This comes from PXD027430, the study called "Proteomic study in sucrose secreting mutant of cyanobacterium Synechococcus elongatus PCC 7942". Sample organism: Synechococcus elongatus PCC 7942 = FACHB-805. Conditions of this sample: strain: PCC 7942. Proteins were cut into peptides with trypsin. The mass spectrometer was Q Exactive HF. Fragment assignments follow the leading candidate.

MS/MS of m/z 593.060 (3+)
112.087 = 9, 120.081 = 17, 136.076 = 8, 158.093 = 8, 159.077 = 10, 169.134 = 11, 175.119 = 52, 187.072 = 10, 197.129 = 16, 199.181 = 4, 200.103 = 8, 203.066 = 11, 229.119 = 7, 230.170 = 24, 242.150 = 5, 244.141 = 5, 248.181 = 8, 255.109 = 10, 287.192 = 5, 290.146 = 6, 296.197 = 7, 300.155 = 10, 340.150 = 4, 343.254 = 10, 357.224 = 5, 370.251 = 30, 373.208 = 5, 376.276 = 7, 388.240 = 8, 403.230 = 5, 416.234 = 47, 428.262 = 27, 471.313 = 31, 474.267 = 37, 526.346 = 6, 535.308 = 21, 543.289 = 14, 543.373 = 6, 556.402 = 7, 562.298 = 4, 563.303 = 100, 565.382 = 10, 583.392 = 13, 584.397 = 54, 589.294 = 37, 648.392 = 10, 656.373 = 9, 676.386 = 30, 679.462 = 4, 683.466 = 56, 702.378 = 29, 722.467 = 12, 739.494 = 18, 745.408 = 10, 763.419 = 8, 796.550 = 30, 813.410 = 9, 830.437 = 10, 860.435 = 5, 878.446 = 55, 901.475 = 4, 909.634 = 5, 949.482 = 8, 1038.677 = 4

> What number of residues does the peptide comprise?
It contains 13 residues.

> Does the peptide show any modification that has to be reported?
Yes. To be listed: a TMT 6/10/11-plex tag on the N-terminus.

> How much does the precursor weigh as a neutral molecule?
1776.158 Da, where the mass equals 3 times (m/z − 1.00728).

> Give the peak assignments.
| m/z | ion |
|---|---|
| 175.12 | y1 +R |
| 543.37 | y4 +VIR |
| 739.49 | y6 +PV |
| 370.25 | y6^2 |
| 343.25 | b1 +(tmt)-L |
| 471.31 | b2 +Q |
| 584.40 | b3 +L |
| 683.47 | b4 +V |
| 796.55 | b5 +I |
| 909.63 | b6 +I |
| 1038.68 | b7 +E |
| 158.09 | y1-17 |
| 526.35 | y4-17 |
| 722.47 | y6-17 |
| 556.40 | a3 |
| 296.20 | PVV internal |
| 565.38 | PVVIR internal |
| 112.09 | Imm-R-17 |
| 230.17 | intact tag |

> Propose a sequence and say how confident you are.
(tmt)-LQLVIIEPVVIRR, 99%

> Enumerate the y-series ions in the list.
y1, y4 and y6.

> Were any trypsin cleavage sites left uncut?
1; cleavage was missed after R12.

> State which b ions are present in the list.
b1, b2, b3, b4, b5, b6 and b7.

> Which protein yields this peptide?
DNA-directed RNA polymerase subunit beta' (rpoC2, Q31N15), residues 828 to 840.